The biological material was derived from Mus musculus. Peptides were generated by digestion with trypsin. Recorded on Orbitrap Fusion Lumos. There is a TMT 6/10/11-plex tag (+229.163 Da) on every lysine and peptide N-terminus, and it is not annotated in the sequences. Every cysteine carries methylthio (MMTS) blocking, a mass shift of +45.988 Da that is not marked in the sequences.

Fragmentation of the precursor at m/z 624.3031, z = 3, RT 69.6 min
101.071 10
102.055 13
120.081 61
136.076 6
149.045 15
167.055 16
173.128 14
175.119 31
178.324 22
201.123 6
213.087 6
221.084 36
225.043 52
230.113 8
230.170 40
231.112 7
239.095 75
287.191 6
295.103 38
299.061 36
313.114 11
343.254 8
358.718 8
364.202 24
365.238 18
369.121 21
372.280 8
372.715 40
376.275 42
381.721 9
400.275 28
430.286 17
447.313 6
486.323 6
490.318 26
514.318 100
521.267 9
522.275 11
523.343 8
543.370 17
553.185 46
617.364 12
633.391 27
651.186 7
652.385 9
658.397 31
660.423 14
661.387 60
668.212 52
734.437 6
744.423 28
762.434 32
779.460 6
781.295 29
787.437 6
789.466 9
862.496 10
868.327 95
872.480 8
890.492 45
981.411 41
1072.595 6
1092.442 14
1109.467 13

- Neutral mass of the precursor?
  The neutral mass is 1869.887 Da, from (m/z − 1.00728) × 3.

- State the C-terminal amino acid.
  Arginine, i.e. R.

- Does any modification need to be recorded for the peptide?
  None.

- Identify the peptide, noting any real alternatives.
    GINFTQLSIDNCDR, 0.99

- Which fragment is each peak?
  101.071: imm. Q; 120.081: imm. F; 173.128: internal-LS-CO; 175.119: y1; 201.123: internal-LS; 230.113: internal-TQ; 230.170: tag ion; 287.191: b1; 372.280: a2; 400.275: b2; 486.323: a3; 514.318: b3; 553.185: y4; 633.391: a4; 651.186: y5-NH3; 661.387: b4; 668.212: y5; 734.437: a5; 744.423: b5-H2O; 762.434: b5; 781.295: y6; 862.496: a6; 868.327: y7; 872.480: b6-H2O; 890.492: b6; 981.411: y8; 1072.595: b8-H2O; 1092.442: y9-NH3; 1109.467: y9

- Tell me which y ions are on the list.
  y1, y4, y5, y6, y7, y8 and y9.

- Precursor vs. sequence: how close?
  The expected m/z is 624.3045, making the error -2.2 ppm.

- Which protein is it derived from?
  Titin (Ttn, A2ASS6), residues 25863 to 25876.